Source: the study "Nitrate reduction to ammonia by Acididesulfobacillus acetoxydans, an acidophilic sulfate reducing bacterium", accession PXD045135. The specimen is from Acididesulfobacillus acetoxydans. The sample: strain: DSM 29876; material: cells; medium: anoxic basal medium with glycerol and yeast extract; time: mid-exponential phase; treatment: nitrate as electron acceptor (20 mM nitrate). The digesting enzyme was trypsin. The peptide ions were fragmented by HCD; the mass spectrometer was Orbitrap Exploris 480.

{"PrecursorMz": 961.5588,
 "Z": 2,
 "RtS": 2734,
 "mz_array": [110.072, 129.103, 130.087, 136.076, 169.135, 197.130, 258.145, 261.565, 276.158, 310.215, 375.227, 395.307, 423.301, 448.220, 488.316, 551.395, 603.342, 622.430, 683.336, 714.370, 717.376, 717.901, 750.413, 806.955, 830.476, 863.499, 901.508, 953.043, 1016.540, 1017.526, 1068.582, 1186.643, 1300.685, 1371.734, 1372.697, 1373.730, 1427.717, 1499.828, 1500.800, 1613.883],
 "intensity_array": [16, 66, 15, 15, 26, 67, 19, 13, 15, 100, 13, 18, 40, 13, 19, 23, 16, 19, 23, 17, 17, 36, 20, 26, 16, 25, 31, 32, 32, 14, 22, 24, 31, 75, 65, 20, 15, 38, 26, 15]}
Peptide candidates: {"PVILKANGLDALNDLVEK": "99%"}
Molecular formula: C86H148N22O27 | Monoisotopic mass: 1921.0884 Da | Precursor error: +7.6 ppm | Cleavages seen: 14 of 17 | Species: Acididesulfobacillus acetoxydans | Cleavage: one end was not made by the enzyme
Labelled peaks:
mz,ion
310.215,b3
1371.734,y13
197.130,b2
129.103,y1-H2O
423.301,b4
1499.828,y14
717.901,b14^2+
1016.540,y9
953.043,precursor-NH3^2+
1300.685,y12
901.508,y8
169.135,a2
806.955,y15^2+
863.499,y16^2+
1186.643,y11
551.395,b5
750.413,y14^2+
622.430,b6
258.145,y2-H2O
488.316,y4
395.307,a4
717.376,y6
830.476,y7
603.342,y5
276.158,y2
130.087,y1-NH3
375.227,y3